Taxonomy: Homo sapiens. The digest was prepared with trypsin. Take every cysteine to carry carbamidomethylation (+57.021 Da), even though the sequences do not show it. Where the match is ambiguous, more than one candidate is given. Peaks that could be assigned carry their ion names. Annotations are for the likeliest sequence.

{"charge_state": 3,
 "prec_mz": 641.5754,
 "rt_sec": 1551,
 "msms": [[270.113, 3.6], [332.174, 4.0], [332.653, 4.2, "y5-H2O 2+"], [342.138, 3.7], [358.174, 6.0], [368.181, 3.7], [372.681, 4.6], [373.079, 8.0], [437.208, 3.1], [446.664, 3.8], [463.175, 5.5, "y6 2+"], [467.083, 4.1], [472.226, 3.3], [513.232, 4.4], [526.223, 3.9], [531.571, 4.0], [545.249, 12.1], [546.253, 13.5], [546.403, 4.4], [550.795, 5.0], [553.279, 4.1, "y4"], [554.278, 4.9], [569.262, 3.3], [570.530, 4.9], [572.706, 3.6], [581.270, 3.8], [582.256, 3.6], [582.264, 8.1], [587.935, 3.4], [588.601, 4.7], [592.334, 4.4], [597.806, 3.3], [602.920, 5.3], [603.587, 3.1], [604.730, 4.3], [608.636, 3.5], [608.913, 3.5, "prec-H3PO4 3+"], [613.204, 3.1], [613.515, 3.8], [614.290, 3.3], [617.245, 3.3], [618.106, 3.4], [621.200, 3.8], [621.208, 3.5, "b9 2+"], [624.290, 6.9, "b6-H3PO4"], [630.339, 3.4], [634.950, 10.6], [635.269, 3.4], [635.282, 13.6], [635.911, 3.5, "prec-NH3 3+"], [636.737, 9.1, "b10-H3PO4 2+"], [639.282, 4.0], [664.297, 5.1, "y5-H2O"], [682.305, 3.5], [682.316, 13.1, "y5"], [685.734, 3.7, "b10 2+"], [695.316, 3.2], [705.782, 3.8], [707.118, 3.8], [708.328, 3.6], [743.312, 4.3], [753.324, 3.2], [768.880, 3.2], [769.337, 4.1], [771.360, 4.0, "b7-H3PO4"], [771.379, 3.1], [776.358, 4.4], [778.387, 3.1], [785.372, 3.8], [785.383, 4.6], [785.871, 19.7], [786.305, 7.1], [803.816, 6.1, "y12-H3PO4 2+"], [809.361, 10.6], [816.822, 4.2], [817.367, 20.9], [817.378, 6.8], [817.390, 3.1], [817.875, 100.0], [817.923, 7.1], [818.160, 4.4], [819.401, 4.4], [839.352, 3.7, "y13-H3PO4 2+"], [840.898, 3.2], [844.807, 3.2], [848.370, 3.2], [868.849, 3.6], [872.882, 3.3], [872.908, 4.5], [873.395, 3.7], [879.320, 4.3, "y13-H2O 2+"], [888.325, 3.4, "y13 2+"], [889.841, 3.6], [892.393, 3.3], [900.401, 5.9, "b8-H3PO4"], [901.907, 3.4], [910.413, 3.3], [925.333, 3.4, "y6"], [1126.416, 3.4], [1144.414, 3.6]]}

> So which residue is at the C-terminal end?
R (arginine).

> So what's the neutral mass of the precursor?
Taking the proton mass 1.00728 off the m/z and then multiplying by 3 gives 1921.704 Da.

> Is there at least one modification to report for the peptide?
The answer is yes: phosphorylation on T6 and phosphorylation on Y9.

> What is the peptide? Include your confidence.
FAQHGT[+79.9663]FEY[+79.9663]EYSQR
Est. probability: 0.99
Could also be: n/a

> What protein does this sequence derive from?
Splicing factor, proline- and glutamine-rich (SFPQ, P23246), residues 480 to 493.

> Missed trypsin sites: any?
Zero missed sites.